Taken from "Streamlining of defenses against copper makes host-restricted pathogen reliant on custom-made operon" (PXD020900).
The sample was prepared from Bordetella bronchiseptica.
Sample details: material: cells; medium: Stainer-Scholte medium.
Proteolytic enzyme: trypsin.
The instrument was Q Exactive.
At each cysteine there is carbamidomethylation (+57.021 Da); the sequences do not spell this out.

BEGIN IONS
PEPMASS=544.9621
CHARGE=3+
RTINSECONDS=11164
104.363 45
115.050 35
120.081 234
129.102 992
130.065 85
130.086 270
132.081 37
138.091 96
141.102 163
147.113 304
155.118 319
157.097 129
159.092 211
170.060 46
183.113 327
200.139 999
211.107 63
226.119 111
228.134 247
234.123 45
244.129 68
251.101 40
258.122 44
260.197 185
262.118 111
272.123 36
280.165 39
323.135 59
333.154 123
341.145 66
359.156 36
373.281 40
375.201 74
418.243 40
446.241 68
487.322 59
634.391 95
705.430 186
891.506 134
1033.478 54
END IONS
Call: NLGVDDKWAFNIIK [firm]
Mods: none | Calculated mass: 1631.8671 Da | Precursor error: -1.6 ppm | Explained intensity: 75% | Bond coverage: 8 of 13 | From protein: General L-amino acid-binding periplasmic protein AapJ (aapJ_2, A0ABR4RI95) | Precursor neutral mass: 1631.864 Da | Order not fixed by the main ion series: N1-L2, G3-K7
Ions assigned: 120.081 imm(F), 129.102 y(1)-H2O, 130.086 y(1)-NH3, 147.113 y(1), 157.097 int(GV), 159.092 imm(W), 200.139 a(2), 211.107 b(2)-NH3, 228.134 b(2), 234.123 int(FN-CO), 244.129 int(DK), 258.122 int(WA), 260.197 y(2), 262.118 int(FN), 272.123 int(GVD), 333.154 int(AFN), 359.156 int(DDK), 373.281 y(3), 375.201 int(FNI), 446.241 int(AFNI), 487.322 y(4), 634.391 y(5), 705.430 y(6), 891.506 y(7)